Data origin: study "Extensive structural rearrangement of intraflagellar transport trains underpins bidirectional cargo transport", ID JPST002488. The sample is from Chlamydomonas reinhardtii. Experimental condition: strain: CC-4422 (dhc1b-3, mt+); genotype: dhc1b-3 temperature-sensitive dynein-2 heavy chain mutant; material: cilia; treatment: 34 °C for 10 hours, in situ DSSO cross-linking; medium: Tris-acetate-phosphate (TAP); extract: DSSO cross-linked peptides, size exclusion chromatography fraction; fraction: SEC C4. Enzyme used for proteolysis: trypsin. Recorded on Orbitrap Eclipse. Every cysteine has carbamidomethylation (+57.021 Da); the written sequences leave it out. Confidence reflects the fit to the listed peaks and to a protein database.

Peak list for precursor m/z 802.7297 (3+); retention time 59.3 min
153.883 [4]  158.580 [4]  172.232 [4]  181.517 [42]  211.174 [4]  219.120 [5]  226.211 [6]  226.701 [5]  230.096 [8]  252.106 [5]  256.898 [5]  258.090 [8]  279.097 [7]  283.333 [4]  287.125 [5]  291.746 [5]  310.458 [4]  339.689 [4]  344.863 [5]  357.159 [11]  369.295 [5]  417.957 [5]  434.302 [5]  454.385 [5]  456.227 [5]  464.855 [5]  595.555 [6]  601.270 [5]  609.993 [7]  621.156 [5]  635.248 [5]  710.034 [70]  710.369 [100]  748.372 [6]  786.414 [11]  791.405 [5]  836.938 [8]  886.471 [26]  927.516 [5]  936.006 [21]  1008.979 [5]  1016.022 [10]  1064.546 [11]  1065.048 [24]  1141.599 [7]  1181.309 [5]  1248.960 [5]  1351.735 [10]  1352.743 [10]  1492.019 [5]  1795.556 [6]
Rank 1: YDPCVVTGYPIQSYDRVVFK
Reliability: good, 90%
Also possible: none
PTMs: only the fixed ones | Matched intensity: 62% | Bonds covered: 9 of 19 | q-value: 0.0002 | Source protein: Intraflagellar transport protein 172 (IFT172, Q5DM57) | Location: 1702-1721 | Residues whose order the peaks leave open: G8-Y9, P10-I11, Q12-K20
Ion assignments:
279.10	b2
357.16	int(PCV)
456.23	int(PCVV)
635.25	b5
710.03	y18³⁺
710.37	y18³⁺ 13C
748.37	y19³⁺
786.41	y13²⁺
836.94	y14²⁺
886.47	y15²⁺
936.01	y16²⁺
1016.02	y17²⁺
1064.55	y18²⁺
1065.05	y18²⁺ 13C
1141.60	y9
1351.74	y11
1352.74	y11 13C